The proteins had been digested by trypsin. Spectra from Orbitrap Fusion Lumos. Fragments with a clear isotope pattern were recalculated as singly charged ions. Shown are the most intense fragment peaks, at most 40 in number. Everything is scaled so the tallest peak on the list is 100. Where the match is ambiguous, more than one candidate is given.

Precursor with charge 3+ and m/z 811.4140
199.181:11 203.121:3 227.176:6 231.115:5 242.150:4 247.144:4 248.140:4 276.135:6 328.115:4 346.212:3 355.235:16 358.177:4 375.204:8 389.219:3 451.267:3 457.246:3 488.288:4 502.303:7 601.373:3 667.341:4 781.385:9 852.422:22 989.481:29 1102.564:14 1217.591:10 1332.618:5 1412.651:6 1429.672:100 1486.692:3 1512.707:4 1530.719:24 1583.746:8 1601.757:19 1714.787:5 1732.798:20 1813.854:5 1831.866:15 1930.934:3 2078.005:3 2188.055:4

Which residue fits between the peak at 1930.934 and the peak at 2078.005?
The spacing comes out at 147.071. That corresponds to phenylalanine (F), residue mass 147.068.

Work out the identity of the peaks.
451.267  y3 +YIR
667.341  y5 +SE
781.385  y6 +N
852.422  y7 +A
989.481  y8 +H
1102.564  y9 +L
1217.591  y10 +D
1332.618  y11 +D
1429.672  y12 +P
1530.719  y13 +T
1601.757  y14 +A
1732.798  y15 +M
1831.866  y16 +V
1930.934  y17 +V
2078.005  y18 +F
227.176  b2 +II
355.235  b3 +Q
502.303  b4 +F
601.373  b5 +V
1412.651  y12-NH3
1512.707  y13-H2O
1583.746  y14-H2O
1714.787  y15-H2O
1813.854  y16-H2O
2188.055  y19-H2O
199.181  a2
203.121  int VM-CO
231.115  int VM
242.150  int IQ
247.144  int FV
248.140  int QF-CO
276.135  int QF
328.115  int PDD
346.212  int FVV
375.204  int QFV
389.219  int IQF
488.288  int IQFV

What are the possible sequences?
IIQFVVMATPDDLHANSEYIR
Confidence: very high